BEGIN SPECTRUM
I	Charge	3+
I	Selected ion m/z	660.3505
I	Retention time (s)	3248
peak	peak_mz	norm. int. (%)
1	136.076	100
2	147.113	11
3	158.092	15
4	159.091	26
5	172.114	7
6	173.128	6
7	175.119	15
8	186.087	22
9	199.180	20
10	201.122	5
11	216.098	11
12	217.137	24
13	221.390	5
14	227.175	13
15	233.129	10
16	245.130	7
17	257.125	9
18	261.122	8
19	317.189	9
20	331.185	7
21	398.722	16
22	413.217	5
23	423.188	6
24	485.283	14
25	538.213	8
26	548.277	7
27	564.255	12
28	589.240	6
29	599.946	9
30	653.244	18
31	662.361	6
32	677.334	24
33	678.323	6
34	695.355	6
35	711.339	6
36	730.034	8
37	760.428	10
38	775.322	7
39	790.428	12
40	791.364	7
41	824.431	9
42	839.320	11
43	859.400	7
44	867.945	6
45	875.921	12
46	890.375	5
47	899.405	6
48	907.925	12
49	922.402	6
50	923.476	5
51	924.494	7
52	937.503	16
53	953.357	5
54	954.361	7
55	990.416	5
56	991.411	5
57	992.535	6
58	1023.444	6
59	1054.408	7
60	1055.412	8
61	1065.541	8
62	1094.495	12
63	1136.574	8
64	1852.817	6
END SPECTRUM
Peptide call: MLNTLQTNAGYLEQVKR
Assignment confidence: probable, 90%
Modified residues: none
Share of listed intensity explained: 29%
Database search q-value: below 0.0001
Protein: Folylpolyglutamate synthase, mitochondrial (FPGS, Q05932)
Observed mass: 1978.030 Da
Order taken from the database: N3-T4, L5-A9, G10-K16
Ions assigned: y1 (175.119) | y8 (992.535) | y13^2 (760.428) | y15^2 (867.945) | y16^2 (924.494) | b2 (245.130) | y1-NH3 (158.092) | y12-NH3^2 (695.355) | b8-NH3 (899.405) | a2 (217.137) | a3 (331.185) | Y immonium (136.076)
Likely co-fragmented peptide: YPIEHGIITNWDDM(ox)EK, 3+, precursor 659.64. Ions: y1 (147.113) | b2 (261.122) | y3 (423.188) | y4 (538.213) | y6 (839.320) | y7 (953.357) | y8 (1054.408)

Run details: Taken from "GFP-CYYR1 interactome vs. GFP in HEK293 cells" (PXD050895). This sample is of Homo sapiens origin. Conditions of this sample: strain: HEK293; material: cell lysate; extract: GFP-Trap affinity pull-down. Digestion protease: trypsin. MS instrument: Q Exactive HF-X | fragmentation: HCD.